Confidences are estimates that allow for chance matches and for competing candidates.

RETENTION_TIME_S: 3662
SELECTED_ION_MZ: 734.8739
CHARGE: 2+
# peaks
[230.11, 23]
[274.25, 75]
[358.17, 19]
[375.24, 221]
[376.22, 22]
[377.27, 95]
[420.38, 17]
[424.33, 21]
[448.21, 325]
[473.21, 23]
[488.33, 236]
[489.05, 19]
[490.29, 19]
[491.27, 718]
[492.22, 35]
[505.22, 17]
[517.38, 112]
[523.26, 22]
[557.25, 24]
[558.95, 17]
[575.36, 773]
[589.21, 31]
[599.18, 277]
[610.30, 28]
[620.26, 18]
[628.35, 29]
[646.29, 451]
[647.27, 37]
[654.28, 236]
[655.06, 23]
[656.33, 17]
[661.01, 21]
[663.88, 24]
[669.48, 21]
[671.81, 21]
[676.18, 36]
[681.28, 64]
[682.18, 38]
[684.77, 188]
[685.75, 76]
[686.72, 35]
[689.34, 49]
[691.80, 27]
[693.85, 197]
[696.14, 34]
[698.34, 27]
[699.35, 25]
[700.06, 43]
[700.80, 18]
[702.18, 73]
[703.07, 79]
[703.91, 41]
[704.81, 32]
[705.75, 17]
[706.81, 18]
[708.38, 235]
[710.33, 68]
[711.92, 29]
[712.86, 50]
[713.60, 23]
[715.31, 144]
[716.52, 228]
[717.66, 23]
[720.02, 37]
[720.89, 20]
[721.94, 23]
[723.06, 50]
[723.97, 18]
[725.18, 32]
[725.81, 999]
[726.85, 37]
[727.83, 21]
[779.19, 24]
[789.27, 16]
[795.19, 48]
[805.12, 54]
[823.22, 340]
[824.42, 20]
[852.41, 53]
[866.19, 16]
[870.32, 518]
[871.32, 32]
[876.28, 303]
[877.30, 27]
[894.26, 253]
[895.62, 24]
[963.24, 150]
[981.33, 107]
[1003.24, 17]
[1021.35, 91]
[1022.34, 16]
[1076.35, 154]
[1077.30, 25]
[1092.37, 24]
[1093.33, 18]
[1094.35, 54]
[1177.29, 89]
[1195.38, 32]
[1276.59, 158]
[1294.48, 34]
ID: (tmt)-FAC(triox)HSASLTVR
Confidence: 90%
PTMs: a TMT 6/10/11-plex tag on the N-terminus and trioxidation on C3 | Precursor error: -0.7 ppm | Bond coverage: 9 of 10 | Protein's organism: Mus musculus | Observed mass: 1467.733 Da | Order taken from the database: H4-S5
Labelled peaks: 274.25 -> y2, 375.24 -> y3, 376.22 -> y3 iso1, 377.27 -> b1, 448.21 -> b2, 488.33 -> y4, 491.27 -> b7(2+), 557.25 -> y5-H2O, 575.36 -> y5, 599.18 -> b3, 628.35 -> y6-H2O, 646.29 -> y6, 647.27 -> y6 iso1, 708.38 -> a4, 715.31 -> y7-H2O, 725.81 -> prec-H2O(2+), 823.22 -> b5, 824.42 -> b5 iso1, 852.41 -> y8-H2O, 870.32 -> y8, 871.32 -> y8 iso1, 876.28 -> b6-H2O, 877.30 -> b6-H2O iso1, 894.26 -> b6, 963.24 -> b7-H2O, 981.33 -> b7, 1021.35 -> y9, 1022.34 -> y9 iso1, 1076.35 -> b8-H2O, 1077.30 -> b8-H2O iso1, 1092.37 -> y10, 1093.33 -> y10 iso1, 1094.35 -> b8, 1177.29 -> b9-H2O, 1195.38 -> b9, 1276.59 -> b10-H2O, 1294.48 -> b10

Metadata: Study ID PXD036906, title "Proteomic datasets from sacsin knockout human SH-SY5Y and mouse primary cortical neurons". The sample comes from Mus musculus. The proteins underwent trypsin digestion. Fragmentation: CID. Fragment tolerance: 0.5 m/z.